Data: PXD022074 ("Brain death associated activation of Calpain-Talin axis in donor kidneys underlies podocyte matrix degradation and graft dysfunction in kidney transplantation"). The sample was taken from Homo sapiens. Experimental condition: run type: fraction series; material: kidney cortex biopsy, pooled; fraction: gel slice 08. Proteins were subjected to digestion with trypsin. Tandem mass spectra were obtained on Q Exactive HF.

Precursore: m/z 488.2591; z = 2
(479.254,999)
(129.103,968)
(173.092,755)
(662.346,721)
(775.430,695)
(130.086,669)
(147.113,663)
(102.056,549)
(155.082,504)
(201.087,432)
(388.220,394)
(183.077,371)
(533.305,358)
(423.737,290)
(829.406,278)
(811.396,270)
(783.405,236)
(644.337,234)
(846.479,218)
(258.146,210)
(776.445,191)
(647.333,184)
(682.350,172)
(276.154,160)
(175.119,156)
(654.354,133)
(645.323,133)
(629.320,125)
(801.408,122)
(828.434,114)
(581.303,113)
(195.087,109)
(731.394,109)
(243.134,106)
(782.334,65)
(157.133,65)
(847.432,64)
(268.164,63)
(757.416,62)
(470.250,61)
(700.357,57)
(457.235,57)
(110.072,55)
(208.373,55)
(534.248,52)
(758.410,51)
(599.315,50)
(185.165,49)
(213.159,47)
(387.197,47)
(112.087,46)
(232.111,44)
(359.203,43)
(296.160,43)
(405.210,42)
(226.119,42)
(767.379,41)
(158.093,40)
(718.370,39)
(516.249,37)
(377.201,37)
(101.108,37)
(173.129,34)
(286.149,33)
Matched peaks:
imm. K	101.108
a1	102.056
imm. R-NH3	112.087
y1-H2O	129.103
y1-NH3	130.086
y1	147.113
a2	173.092
b2-H2O	183.077
b2	201.087
internal LE	243.134
y2-H2O	258.146
y2	276.154
internal ER	286.149
b3-H2O	296.160
y3	377.201
internal ERT	387.197
y6++	388.220
y7++	423.737
precursor-H2O++	479.254
y4	533.305
b5-H2O	581.303
b5	599.315
y5-H2O	644.337
y5-NH3	645.323
y5	662.346
b6-H2O	682.350
b6	700.357
y6-H2O	757.416
y6-NH3	758.410
y6	775.430
a7	801.408
b7-H2O	811.396
b7	829.406
Peptide matches:
1. EALERTEK (0.99)
Molecular formula: C40H70N12O16
Precursor error: +0.4 ppm
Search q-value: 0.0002
Protein match: Alpha-actinin-1 (ACTN1, P12814)
Protein positions: 495-502
Taxon: Homo sapiens
Observed mass: 974.504 Da
Stretches of unproven order: none